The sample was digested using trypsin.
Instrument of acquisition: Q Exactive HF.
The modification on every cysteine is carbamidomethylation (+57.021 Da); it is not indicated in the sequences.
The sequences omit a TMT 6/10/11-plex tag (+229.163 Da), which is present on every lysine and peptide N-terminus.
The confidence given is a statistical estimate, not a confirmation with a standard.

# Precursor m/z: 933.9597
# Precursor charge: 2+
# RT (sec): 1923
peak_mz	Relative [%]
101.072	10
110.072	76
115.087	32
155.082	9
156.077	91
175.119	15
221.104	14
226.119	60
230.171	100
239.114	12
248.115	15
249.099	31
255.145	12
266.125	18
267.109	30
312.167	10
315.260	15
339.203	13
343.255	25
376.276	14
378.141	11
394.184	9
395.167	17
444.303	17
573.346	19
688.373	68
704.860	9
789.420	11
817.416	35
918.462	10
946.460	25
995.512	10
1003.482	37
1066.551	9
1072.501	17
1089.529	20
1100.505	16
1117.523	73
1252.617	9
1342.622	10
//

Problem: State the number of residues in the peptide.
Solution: The peptide is 14 residues long.

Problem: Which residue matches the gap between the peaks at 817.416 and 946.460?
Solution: A residue mass of 129.043, that of glutamate (E), matches the observed gap of 129.044.

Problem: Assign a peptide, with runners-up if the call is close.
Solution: LTEDEEGNPQLQQH
Probability correct: 0.99

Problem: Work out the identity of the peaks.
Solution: cleaved tag at 230.171, y1 at 156.077, imm. H at 110.072, b8 at 1117.523, b4 at 688.373, internal PQ at 226.119, b7 at 1003.482, b5 at 817.416, y2-NH3 at 267.109, b6 at 946.460, b1 at 343.255, a8 at 1089.529, b3 at 573.346, y2-H2O at 266.125, y3-NH3 at 395.167, b2 at 444.303, b8-NH3 at 1100.505, a1 at 315.260, internal PQL at 339.203, a5 at 789.420, imm. Q at 101.072, a6 at 918.462, y3-H2O at 394.184

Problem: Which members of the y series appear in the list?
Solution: y1.